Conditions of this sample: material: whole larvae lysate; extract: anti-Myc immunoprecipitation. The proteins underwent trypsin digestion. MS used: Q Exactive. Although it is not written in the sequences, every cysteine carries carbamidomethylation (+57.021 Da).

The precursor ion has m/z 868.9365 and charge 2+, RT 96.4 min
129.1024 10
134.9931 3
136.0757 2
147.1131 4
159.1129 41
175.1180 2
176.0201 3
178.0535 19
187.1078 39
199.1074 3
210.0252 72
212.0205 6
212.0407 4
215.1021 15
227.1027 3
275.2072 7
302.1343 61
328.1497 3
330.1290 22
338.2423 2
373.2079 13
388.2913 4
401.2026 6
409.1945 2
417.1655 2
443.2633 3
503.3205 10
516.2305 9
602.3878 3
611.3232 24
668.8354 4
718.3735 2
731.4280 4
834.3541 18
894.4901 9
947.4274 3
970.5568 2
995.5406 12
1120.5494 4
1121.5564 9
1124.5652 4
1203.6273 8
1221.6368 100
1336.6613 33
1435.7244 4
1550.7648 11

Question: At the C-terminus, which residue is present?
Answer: Lysine [K].

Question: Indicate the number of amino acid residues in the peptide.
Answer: Its length is 15 residues.

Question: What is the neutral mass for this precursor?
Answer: 1735.858 Da, from (m/z − 1.00728) × 2.

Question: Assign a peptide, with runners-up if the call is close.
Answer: SVDVDPETYEVDIKK
Posterior probability: 0.99
Lower-ranked matches: -

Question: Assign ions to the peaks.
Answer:
y1-H2O 129.1024
Imm-Y 136.0757
y1 147.1131
a2 159.1129
b2 187.1078
internal PE-CO 199.1074
internal VD 215.1021
internal PE 227.1027
y2 275.2072
b3 302.1343
internal PET 328.1497
internal DVD 330.1290
a4 373.2079
y3 388.2913
b4 401.2026
y4 503.3205
b5 516.2305
y5 602.3878
y10(2+) 611.3232
y11(2+) 668.8354
y12(2+) 718.3735
y6 731.4280
y7 894.4901
y8 995.5406
y10-H2O 1203.6273
y10 1221.6368
y11 1336.6613
y12 1435.7244
y13 1550.7648

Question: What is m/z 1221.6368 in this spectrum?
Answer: m/z 1221.6368, ion y10, the last 10 residues (PETYEVDIKK), charge 1+.

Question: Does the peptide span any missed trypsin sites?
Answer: Yes: after K14 (1 in all).